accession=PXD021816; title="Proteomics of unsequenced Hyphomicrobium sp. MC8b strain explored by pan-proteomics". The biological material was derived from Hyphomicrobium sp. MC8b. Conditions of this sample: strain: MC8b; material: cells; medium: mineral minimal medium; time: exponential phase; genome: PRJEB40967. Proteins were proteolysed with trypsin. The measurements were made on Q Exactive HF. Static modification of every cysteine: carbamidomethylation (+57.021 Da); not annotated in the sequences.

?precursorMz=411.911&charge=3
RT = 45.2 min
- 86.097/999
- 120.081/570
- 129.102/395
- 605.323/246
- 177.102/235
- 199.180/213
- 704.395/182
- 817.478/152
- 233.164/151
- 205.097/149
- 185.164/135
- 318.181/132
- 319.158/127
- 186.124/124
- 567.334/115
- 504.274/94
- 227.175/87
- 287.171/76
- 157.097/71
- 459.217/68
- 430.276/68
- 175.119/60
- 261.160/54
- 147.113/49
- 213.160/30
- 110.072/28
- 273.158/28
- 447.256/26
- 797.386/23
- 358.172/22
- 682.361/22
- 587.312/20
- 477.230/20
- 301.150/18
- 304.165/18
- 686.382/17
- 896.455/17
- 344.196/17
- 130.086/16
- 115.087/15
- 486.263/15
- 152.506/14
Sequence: VGFILVTGKGDK (confidence 0.99)
Modifications: none
Formula: C57H96N14O16
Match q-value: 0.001
Measured neutral mass: 1232.711 Da
Order taken from the database: V1-G2, G10-D11
Assignments:
- 86.097/999 [immonium L/I]
- 120.081/570 [immonium F]
- 129.102/395 [a2]
- 605.323/246 [y6]
- 177.102/235 [internal-GF-CO]
- 199.180/213 [?]
- 704.395/182 [y7]
- 817.478/152 [y8]
- 233.164/151 [internal-FI-CO]
- 205.097/149 [internal-GF]
- 185.164/135 [internal-LV-CO]
- 318.181/132 [internal-GFI]
- 319.158/127 [y3]
- 186.124/124 [internal-GK]
- 567.334/115 [?]
- 504.274/94 [y5]
- 227.175/87 [?]
- 287.171/76 [internal-TGK]
- 157.097/71 [b2]
- 459.217/68 [?]
- 430.276/68 [?]
- 175.119/60 [?]
- 261.160/54 [internal-FI]
- 147.113/49 [y1]
- 213.160/30 [internal-LV]
- 110.072/28 [?]
- 273.158/28 [?]
- 447.256/26 [y4]
- 797.386/23 [?]
- 358.172/22 [internal-GKGD]
- 682.361/22 [?]
- 587.312/20 [y6-H2O]
- 477.230/20 [?]
- 301.150/18 [y3-H2O]
- 304.165/18 [b3]
- 686.382/17 [y7-H2O]
- 896.455/17 [?]
- 344.196/17 [internal-TGKG]
- 130.086/16 [y1-NH3]
- 115.087/15 [?]
- 486.263/15 [y5-H2O]
- 152.506/14 [?]
Likely co-fragmented peptide: ILIVDDHGVVR, charge 3, m/z 412.57; its peaks: 175.119 y1; 227.175 b2; 430.276 y4; 567.334 y5; 682.361 y6; 797.386 y7; 896.455 y8